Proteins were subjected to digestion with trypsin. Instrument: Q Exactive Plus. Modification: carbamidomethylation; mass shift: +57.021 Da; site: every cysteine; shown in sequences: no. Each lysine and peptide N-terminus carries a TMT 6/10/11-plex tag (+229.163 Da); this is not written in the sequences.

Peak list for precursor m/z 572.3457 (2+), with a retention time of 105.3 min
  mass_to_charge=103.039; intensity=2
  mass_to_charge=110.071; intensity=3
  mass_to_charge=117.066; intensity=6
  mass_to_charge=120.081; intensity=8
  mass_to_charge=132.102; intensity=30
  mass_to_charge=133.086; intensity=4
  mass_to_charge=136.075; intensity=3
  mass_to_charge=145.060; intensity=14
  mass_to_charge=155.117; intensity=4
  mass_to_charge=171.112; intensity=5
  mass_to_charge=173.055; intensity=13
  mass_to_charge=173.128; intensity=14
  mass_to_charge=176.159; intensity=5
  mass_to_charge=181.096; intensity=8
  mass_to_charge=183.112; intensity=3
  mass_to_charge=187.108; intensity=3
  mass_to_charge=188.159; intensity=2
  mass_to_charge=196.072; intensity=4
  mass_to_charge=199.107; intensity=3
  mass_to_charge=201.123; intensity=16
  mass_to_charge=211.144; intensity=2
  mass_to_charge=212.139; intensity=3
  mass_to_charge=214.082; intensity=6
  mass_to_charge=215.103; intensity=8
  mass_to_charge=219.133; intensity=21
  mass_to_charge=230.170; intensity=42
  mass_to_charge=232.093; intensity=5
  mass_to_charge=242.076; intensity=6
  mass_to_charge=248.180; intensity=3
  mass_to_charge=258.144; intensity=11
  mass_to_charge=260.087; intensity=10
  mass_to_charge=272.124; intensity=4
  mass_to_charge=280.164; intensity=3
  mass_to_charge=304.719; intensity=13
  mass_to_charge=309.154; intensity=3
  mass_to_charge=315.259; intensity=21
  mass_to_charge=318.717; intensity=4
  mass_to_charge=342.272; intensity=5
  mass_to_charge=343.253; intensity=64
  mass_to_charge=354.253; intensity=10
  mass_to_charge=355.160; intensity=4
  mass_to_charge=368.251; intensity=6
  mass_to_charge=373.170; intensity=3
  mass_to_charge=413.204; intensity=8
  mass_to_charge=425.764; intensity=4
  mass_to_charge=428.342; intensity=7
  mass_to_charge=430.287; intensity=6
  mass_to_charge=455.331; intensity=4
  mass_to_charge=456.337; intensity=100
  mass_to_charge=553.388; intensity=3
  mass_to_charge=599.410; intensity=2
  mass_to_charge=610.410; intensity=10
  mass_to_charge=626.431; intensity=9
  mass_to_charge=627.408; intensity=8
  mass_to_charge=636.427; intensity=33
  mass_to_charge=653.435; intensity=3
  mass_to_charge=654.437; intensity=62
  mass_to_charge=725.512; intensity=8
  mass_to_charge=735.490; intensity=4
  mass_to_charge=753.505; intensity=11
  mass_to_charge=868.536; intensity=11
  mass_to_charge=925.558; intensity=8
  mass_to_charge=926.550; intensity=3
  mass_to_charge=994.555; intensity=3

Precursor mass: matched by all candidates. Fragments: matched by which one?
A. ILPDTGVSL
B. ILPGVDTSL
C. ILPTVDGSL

The answer is ILPTVDGSL, option C.

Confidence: 0.99
Assigned peaks: b2 at 456.337; b1 at 343.253; b4 at 654.437; whole tag at 230.170; b4-H2O at 636.427; y1 at 132.102; a1 at 315.259; y2 at 219.133; y2-H2O at 201.123; internal GS at 145.060; internal DG at 173.055; b6 at 868.536; y3-H2O at 258.144; b5 at 753.505; internal DGS at 260.087; internal VD at 215.103; b7 at 925.558; a5 at 725.512; internal PT-H2O at 181.096; internal PTVD at 413.204; a2 at 428.342; internal DGS-H2O at 242.076; internal GS-CO at 117.066; internal PT-CO at 171.112; internal VDG at 272.124; b5-H2O at 735.490; b3 at 553.388; y4-H2O at 373.170; internal PT at 199.107; internal VD-CO at 187.108; internal LP at 211.144